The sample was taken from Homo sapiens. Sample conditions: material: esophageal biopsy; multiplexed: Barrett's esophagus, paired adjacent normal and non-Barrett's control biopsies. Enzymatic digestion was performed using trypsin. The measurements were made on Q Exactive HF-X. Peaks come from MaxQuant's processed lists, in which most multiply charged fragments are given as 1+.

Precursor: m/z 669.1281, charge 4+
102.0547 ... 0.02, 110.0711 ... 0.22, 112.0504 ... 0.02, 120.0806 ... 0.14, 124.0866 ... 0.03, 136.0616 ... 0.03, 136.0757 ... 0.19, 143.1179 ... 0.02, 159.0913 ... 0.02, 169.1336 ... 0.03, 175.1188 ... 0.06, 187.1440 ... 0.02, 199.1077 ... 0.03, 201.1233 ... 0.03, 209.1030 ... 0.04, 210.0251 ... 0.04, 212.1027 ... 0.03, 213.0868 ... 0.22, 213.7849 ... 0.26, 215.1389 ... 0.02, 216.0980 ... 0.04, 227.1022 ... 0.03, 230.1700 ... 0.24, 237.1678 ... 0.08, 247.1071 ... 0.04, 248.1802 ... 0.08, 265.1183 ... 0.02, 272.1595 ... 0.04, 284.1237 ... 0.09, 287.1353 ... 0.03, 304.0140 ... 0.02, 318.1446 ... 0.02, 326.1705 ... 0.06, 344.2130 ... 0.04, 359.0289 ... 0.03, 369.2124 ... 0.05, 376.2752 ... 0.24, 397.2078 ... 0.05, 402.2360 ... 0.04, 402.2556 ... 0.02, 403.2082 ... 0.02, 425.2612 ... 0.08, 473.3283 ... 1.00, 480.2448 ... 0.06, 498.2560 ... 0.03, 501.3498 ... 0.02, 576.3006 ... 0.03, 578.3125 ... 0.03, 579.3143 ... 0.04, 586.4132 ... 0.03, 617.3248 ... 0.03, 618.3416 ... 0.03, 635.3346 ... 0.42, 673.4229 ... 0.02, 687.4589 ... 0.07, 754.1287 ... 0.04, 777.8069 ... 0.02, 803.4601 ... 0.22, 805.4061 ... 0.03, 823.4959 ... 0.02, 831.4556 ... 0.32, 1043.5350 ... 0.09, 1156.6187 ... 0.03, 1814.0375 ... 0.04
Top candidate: (tmt)-NFSGPVPDLPEGITVAYTIPK(tmt)
Match confidence: very high, 99%
Next best: n/a
Modifications: a TMT 6/10/11-plex tag on the N-terminus and a TMT 6/10/11-plex tag on K21 | Theoretical neutral mass: 2672.4831 Da | Precursor mass error: +0.1 ppm | Bond coverage: 10 of 20 | Organism: Homo sapiens
Matched peaks: 473.33 = y2+ | 635.33 = b4+ | 831.46 = b6+ | 230.17 = whole tag | 376.28 = y1+ | 803.46 = a6+ | 213.09 = int PD | 136.08 = Imm-Y | 120.08 = Imm-F | 284.12 = int PEG | 1043.54 = b8+ | 237.17 = y2++ | 687.46 = y4+ | 326.17 = int PDL | 397.21 = int LPEG | 344.21 = b1+ | 247.11 = int YT-H2O | 272.16 = int GIT | 586.41 = y3+ | 498.26 = int PEGIT | 227.10 = int PE | 199.11 = int PE-CO | 617.32 = b4-H2O+ | 578.31 = b3+ | 201.12 = int TV | 1156.62 = b9+ | 187.14 = int IT-CO | 265.12 = int YT | 215.14 = int IT | 102.05 = Imm-E